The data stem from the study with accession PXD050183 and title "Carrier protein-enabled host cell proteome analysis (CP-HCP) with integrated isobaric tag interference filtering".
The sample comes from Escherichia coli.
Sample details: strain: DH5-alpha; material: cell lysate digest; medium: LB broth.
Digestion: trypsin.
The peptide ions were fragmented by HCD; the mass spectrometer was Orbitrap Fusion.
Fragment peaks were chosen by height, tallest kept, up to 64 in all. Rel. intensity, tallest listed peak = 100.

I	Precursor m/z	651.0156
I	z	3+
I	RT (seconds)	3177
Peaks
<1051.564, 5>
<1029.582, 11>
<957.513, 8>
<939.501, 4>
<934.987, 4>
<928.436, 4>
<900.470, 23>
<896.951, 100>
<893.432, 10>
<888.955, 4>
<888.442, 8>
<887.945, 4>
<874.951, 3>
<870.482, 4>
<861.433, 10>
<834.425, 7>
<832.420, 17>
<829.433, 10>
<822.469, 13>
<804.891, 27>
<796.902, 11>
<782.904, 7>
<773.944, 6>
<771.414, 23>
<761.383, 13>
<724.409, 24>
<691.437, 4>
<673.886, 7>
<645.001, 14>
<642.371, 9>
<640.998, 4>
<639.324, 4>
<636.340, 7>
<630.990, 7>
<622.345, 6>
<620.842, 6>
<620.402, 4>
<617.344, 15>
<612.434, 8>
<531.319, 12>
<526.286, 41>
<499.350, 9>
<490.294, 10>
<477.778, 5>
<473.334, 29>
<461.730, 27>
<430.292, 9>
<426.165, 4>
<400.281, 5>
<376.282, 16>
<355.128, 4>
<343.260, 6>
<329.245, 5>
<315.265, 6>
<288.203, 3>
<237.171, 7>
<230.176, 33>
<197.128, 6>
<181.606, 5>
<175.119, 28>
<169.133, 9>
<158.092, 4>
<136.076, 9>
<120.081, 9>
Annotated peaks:
175.119,y1 +R
288.203,y2 +I
829.433,y8
900.470,y9 +A
804.891,y17++
343.260,b1 +(+229.16)-I
400.281,b2 +G
499.350,b3 +V
612.434,b4 +L
1051.564,b9
158.092,y1-NH3
315.265,a1
645.001,p-H2O+++
Peptide call: (+229.16)-IGVLTSGGDAPGMNAAIR + a sodium ion in place of a proton (+21.982 Da) (site open) [tentative]